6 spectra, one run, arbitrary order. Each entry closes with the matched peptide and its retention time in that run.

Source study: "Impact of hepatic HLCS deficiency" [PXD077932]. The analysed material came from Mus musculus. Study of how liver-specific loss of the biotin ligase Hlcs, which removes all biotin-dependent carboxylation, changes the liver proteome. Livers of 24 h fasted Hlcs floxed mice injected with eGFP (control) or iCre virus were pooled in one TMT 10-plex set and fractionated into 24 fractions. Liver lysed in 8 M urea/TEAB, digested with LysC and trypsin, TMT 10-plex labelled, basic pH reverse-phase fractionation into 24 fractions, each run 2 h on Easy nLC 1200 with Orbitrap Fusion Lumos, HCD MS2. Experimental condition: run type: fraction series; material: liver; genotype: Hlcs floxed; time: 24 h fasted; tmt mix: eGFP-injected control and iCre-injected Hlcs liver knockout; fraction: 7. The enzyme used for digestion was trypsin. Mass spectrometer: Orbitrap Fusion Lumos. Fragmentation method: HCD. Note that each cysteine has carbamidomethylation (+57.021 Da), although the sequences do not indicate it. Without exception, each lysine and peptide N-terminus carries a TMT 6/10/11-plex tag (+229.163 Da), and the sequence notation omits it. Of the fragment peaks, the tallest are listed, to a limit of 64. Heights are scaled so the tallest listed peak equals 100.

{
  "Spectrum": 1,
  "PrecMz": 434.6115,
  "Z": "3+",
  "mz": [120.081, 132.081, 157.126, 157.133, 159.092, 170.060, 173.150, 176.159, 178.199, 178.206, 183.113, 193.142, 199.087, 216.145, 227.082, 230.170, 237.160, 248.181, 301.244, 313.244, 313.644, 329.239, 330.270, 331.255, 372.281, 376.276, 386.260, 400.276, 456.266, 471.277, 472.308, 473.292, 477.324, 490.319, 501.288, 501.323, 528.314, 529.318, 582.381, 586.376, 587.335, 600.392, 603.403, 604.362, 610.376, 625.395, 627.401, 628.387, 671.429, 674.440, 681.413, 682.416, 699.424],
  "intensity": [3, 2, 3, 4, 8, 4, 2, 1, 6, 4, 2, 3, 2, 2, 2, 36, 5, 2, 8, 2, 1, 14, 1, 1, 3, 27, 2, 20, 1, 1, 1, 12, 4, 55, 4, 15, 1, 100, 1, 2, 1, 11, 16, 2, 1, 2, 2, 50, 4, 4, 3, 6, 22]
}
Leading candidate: VAEVALNK (prob. 0.99)
Peak annotations: y_1 376.276, y_2 490.319, y_3 603.403, y_4 674.440, b_1 329.239, b_2 400.276, b_3 529.318, b_4 628.387, b_5 699.424, y_2-H2O 472.308, y_2-NH3 473.292, y_3-NH3 586.376, b_4-H2O 610.376, b_5-H2O 681.413, a_1 301.244, a_2 372.281, a_3 501.323, a_4 600.392, a_5 671.429, tag ion 230.170
RT: 50.5 min

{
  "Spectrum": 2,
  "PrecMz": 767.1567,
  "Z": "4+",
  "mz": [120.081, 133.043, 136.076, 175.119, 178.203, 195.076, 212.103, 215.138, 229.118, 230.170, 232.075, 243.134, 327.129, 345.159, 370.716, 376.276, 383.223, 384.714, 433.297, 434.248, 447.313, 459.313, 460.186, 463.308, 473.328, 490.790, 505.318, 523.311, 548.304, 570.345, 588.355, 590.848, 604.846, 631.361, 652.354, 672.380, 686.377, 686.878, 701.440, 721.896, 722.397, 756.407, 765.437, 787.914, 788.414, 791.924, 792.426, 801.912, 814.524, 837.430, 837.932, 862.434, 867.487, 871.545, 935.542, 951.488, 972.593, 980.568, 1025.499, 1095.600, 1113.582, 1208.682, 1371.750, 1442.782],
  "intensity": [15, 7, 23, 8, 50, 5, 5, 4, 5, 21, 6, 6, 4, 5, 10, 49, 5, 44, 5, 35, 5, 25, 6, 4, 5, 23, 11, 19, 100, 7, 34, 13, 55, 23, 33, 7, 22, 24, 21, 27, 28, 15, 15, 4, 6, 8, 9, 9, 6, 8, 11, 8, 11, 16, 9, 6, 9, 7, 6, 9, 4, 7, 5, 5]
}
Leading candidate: AATTGHVIDIYACALDQTGLLEM[+15.9949]K (prob. 0.99)
Peak annotations: y_1 376.276, y_2 523.311, y_3 652.354, y_4 765.437, y_4²⁺ 383.223, y_6 935.542, b_5 631.361, b_6²⁺ 384.714, b_7 867.487, b_7²⁺ 434.248, b_8 980.568, b_8²⁺ 490.790, b_9 1095.600, b_9²⁺ 548.304, b_10 1208.682, b_10²⁺ 604.846, b_11 1371.750, b_11²⁺ 686.377, b_12 1442.782, b_12²⁺ 721.896, b_13²⁺ 801.912, b_14²⁺ 837.430, b_16²⁺ 951.488, y_2-CH4SO 459.313, y_3-CH4SO 588.355, y_4-CH4SO 701.440, y_5-CH4SO 814.524, y_6-CH4SO 871.545, y_7-CH4SO 972.593, int. LE-CO 215.138, int. ID 229.118, int. AC 232.075, int. LE 243.134, int. CAL 345.159, int. CALD 460.186, Imm-C(cam) 133.043, Imm-Y 136.076, tag ion 230.170, b_11²⁺ isotope 686.878, b_12²⁺ isotope 722.397, b_14²⁺ isotope 837.932
RT: 69.5 min

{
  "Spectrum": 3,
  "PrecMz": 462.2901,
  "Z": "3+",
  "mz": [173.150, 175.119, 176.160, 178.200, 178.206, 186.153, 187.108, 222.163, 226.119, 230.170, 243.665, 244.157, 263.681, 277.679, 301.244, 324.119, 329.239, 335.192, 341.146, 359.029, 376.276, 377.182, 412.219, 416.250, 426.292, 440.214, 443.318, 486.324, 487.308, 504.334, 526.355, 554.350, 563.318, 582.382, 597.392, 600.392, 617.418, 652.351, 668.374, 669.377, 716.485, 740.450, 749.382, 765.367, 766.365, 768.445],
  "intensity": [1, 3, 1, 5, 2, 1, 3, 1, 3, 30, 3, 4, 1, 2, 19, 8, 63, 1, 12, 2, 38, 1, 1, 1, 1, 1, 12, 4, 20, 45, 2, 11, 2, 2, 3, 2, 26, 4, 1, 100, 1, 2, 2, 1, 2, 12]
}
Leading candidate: VPQDVLQK (prob. 0.99)
Peak annotations: y_1 376.276, y_2 504.334, y_3 617.418, y_4 716.485, b_1 329.239, b_2 426.292, b_3 554.350, b_4 669.377, b_5 768.445, y_2-H2O 486.324, y_2-NH3 487.308, y_2-NH3²⁺ 244.157, y_3-NH3 600.392, b_4-NH3 652.351, a_1 301.244, a_3 526.355, a_5 740.450, int. PQ 226.119, int. PQD 341.146, int. PQDV 440.214, tag ion 230.170
RT: 53.3 min

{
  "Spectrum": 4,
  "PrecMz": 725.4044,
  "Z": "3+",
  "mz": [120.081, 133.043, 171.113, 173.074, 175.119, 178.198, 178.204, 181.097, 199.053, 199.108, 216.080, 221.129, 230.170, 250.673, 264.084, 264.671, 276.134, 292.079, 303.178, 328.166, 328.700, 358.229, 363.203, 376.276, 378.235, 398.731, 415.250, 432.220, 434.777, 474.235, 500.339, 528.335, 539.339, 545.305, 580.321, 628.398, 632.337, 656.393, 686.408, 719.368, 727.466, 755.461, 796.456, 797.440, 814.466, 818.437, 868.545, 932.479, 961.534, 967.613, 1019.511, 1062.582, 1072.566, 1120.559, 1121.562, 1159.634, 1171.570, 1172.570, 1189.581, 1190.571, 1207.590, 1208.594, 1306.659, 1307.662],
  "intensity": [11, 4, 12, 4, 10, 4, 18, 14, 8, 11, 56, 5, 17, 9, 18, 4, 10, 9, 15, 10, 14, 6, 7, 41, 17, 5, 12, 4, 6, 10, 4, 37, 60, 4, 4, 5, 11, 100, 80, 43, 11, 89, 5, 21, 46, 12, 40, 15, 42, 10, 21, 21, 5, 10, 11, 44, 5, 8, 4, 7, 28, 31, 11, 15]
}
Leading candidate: QGIQVLVSTSNVSSLEGAR (prob. 0.99)
Peak annotations: y_1 175.119, y_3 303.178, y_4 432.220, y_5 545.305, y_6 632.337, y_7 719.368, y_8 818.437, y_9 932.479, y_10 1019.511, y_11 1120.559, y_12 1207.590, y_13 1306.659, b_1 358.229, b_2 415.250, b_3 528.335, b_4 656.393, b_5 755.461, b_6 868.545, b_7 967.613, y_12-H2O 1189.581, y_12-NH3 1190.571, a_3 500.339, a_4 628.398, a_5 727.466, int. GI 171.113, tag ion 230.170, y_11 isotope 1121.562, y_12 isotope 1208.594, y_13 isotope 1307.662
RT: 61.9 min

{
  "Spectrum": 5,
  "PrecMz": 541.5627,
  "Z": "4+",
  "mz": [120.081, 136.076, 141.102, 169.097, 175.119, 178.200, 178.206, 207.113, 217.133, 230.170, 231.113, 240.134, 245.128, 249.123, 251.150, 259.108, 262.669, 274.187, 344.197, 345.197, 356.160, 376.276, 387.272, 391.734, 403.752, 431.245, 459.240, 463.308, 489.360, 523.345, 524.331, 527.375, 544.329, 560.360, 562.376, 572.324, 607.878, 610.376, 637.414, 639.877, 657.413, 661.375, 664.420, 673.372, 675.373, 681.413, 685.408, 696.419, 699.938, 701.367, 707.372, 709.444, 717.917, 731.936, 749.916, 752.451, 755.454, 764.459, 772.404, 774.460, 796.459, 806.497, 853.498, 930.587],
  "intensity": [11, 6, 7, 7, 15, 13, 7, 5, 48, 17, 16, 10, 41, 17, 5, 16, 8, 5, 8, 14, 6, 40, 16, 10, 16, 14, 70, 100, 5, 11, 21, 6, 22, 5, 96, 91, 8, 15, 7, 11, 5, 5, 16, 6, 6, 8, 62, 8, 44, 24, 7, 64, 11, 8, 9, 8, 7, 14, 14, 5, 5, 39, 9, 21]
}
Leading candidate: DNLEALQRPM[+15.9949]LLHLVR (prob. 0.99)
Peak annotations: y_1 175.119, y_2 274.187, y_3 387.272, y_4 524.331, y_4²⁺ 262.669, y_5 637.414, y_10²⁺ 639.877, y_11²⁺ 696.419, y_12²⁺ 731.936, y_13²⁺ 796.459, b_1 345.197, b_2 459.240, b_3 572.324, b_4 701.367, b_5 772.404, b_10²⁺ 707.372, y_8-CH4SO 930.587, y_10-CH4SO²⁺ 607.878, y_11-CH4SO²⁺ 664.420, y_12-CH4SO²⁺ 699.938, y_13-CH4SO²⁺ 764.459, a_2 431.245, a_3 544.329, a_4 673.372, tag ion 230.170
RT: 59.2 min

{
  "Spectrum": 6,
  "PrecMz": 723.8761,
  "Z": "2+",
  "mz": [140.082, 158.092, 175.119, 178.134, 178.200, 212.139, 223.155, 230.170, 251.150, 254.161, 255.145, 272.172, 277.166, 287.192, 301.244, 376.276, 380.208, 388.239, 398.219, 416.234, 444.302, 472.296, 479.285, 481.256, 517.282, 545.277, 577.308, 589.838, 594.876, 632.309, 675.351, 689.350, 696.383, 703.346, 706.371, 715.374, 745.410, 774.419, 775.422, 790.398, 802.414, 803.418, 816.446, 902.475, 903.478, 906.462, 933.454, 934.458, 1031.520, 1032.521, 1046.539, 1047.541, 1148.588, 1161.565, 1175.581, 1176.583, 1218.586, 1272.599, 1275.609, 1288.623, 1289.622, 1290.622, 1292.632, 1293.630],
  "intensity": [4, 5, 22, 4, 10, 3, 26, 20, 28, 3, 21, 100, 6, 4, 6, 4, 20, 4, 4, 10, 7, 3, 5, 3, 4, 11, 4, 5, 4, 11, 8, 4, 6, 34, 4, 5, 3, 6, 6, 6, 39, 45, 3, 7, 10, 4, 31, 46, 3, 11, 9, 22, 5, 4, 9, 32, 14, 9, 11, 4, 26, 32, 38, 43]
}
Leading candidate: GEESAVMLEPR (prob. 0.99)
Peak annotations: y_1 175.119, y_2 272.172, y_8 902.475, y_9 1031.520, b_1 287.192, b_2 416.234, b_3 545.277, b_4 632.309, b_5 703.346, b_6 802.414, b_7 933.454, b_8 1046.539, b_9 1175.581, y_1-NH3 158.092, y_2-H2O 254.161, y_2-NH3 255.145, a_2 388.239, a_3 517.282, a_5 675.351, a_6 774.419, tag ion 230.170
RT: 46.1 min